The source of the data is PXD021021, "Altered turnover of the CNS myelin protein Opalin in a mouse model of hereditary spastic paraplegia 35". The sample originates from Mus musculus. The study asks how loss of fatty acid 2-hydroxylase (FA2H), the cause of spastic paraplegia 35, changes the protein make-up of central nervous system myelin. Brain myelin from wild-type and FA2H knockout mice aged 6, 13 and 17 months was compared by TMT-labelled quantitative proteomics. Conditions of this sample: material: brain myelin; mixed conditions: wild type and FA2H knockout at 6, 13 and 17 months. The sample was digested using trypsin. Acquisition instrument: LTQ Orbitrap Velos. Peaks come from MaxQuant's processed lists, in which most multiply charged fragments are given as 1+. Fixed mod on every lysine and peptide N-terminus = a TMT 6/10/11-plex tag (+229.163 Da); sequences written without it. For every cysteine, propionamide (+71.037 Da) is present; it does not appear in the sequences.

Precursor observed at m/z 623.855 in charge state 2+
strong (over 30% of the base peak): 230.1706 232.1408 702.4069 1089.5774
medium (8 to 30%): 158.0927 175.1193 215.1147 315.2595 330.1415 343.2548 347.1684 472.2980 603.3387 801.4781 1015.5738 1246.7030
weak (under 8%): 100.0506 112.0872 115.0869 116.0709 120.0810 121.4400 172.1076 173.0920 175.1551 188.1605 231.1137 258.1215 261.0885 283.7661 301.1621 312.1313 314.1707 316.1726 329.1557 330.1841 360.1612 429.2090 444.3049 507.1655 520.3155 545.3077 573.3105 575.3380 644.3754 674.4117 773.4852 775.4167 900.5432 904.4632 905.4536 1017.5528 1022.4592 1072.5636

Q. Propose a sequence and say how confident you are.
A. LEMVVVN[Deamidated]GR
Estimated confidence: 99%
Could also be: n/a

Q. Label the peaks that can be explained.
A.
112.0872: Imm-R-NH3
158.0927: y1-NH3
175.1193: y1
215.1147: y2-NH3
230.1706: cleaved tag
232.1408: y2
261.0885: internal-EM
314.1707: internal-VVN[Deamidated]
315.2595: a1
329.1557: y3-H2O
330.1415: y3-NH3
330.1841: internal-MVV
343.2548: b1
347.1684: y3
360.1612: internal-EMV
429.2090: y4-NH3
444.3049: a2
472.2980: b2
545.3077: y5
575.3380: a3
603.3387: b3
644.3754: y6
674.4117: a4
702.4069: b4
773.4852: a5
775.4167: y7
801.4781: b5
900.5432: b6
904.4632: y8
1015.5738: b7
1246.7030: prec